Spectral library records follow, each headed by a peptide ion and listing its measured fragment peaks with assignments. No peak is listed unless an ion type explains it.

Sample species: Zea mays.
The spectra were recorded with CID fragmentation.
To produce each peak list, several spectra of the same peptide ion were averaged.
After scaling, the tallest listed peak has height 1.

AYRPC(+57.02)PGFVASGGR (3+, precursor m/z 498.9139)
376.186 : 0.23 "y4"
391.201 : 0.09 "b3"
447.225 : 1.00 "y5"
546.291 : 0.49 "y6"
648.281 : 0.60 "b5"
676.335 : 0.05 "y7-NH3"
693.352 : 0.23 "y7"
750.383 : 0.11 "y8"
751.375 : 0.06 "y8 isotope"
774.362 : 0.09 "a7"
802.360 : 0.55 "b7"
803.351 : 0.25 "b7 isotope"
847.428 : 0.18 "y9"
921.423 : 0.08 "a8"
949.424 : 0.42 "b8"
1048.488 : 0.11 "b9"
Probability correct: 99%

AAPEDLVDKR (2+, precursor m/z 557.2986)
303.208 : 0.38 "y2"
418.237 : 0.14 "y3"
455.204 : 0.15 "internal-PEDL"
486.252 : 1.00 "y8^2"
517.296 : 0.26 "y4"
521.771 : 0.13 "y9^2"
630.384 : 0.18 "y5"
631.377 : 0.11 "y5 isotope"
669.299 : 0.23 "internal-PEDLVD"
745.411 : 0.76 "y6"
856.448 : 0.07 "y7-H2O"
874.453 : 0.68 "y7"
971.503 : 0.42 "y8"
Probability correct: 99%

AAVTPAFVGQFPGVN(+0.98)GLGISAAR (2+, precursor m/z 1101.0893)
242.145 : 0.07 "b3"
316.160 : 0.07 "internal-PAF"
325.181 : 0.06 "b4-H2O"
343.191 : 0.30 "b4"
404.218 : 0.19 "y4"
415.227 : 0.09 "internal-PAFV"
440.243 : 0.06 "b5"
511.280 : 0.19 "b6"
557.300 : 0.10 "y6-NH3"
574.322 : 0.21 "y6"
600.306 : 0.11 "internal-PAFVGQ"
630.351 : 0.09 "a7"
640.336 : 0.08 "b7-H2O"
658.346 : 0.59 "b7"
687.403 : 0.07 "y7"
729.418 : 0.08 "a8"
739.403 : 0.12 "b8-H2O"
744.426 : 0.34 "y8"
757.414 : 0.91 "b8"
814.435 : 0.19 "b9"
845.940 : 0.05 "y17^2"
859.451 : 0.43 "y9"
921.472 : 0.06 "y19-NH3^2"
929.982 : 1.00 "y19^2"
942.492 : 0.40 "b10"
958.519 : 0.05 "y10"
980.506 : 0.37 "y20^2"
1015.539 : 0.09 "y11"
1030.039 : 0.08 "y21^2"
1061.564 : 0.05 "a11"
1089.559 : 0.61 "b11"
1092.569 : 0.24 "precursor-NH3^2"
1112.592 : 0.92 "y12"
1259.659 : 0.24 "y13"
1342.701 : 0.07 "b14"
1343.702 : 0.08 "b14 isotope"
1387.718 : 0.06 "y14"
1444.738 : 0.24 "y15"
1543.807 : 0.07 "y16"
Probability correct: 99%

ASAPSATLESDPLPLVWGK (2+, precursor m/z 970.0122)
390.206 : 0.39 "y3"
467.217 : 0.21 "b6-H2O"
485.228 : 0.19 "b6"
489.275 : 0.17 "y4"
586.273 : 0.21 "b7"
599.294 : 0.09 "internal-PSATLE"
681.345 : 0.25 "b8-H2O"
699.355 : 0.22 "b8"
699.407 : 0.58 "y6"
810.390 : 0.11 "b9-H2O"
828.395 : 0.30 "b9"
855.447 : 1.00 "y16^2"
890.965 : 0.25 "y17^2"
909.545 : 0.44 "y8"
915.429 : 0.13 "b10"
960.998 : 0.21 "precursor-H2O^2"
961.495 : 0.28 "precursor-NH3^2"
1024.571 : 0.19 "y9"
1030.454 : 0.23 "b11"
1111.601 : 0.29 "y10"
1353.728 : 0.13 "y12"
Probability correct: 99%

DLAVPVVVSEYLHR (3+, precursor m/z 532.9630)
229.115 : 0.08 "b2"
294.159 : 0.10 "y2-H2O"
295.150 : 0.09 "y2-NH3"
312.174 : 0.09 "y2"
367.228 : 0.16 "internal-AVPV"
402.699 : 0.11 "y6^2"
551.296 : 0.13 "y9^2"
588.317 : 0.18 "y4"
595.337 : 0.07 "b6"
599.824 : 0.43 "y10^2"
611.325 : 0.11 "internal-PVVVSE"
804.389 : 0.86 "y6"
886.424 : 0.07 "y7-NH3"
903.455 : 1.00 "y7"
1002.520 : 0.67 "y8"
1198.641 : 0.10 "y10"
Probability correct: 99%

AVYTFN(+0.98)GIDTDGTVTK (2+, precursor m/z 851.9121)
334.170 : 0.26 "b3"
417.206 : 0.33 "b4-H2O"
435.216 : 0.49 "b4"
505.289 : 0.20 "y5"
527.206 : 0.13 "internal-YTFN(+0.98)"
554.288 : 0.15 "a5"
564.272 : 0.42 "b5-H2O"
582.284 : 0.19 "b5"
620.316 : 0.14 "y6"
634.794 : 0.39 "y12^2"
685.317 : 0.34 "y13^2"
697.309 : 0.21 "b6"
721.361 : 0.22 "y7"
754.330 : 0.16 "b7"
757.844 : 0.22 "y14-H2O^2"
766.848 : 0.76 "y14^2"
836.386 : 0.69 "y8"
842.895 : 0.36 "precursor-H2O^2"
867.415 : 0.13 "b8"
949.469 : 0.27 "y9"
1006.491 : 0.35 "y10"
1121.517 : 1.00 "y11"
1268.585 : 0.43 "y12"
1369.630 : 0.23 "y13"
Probability correct: 99%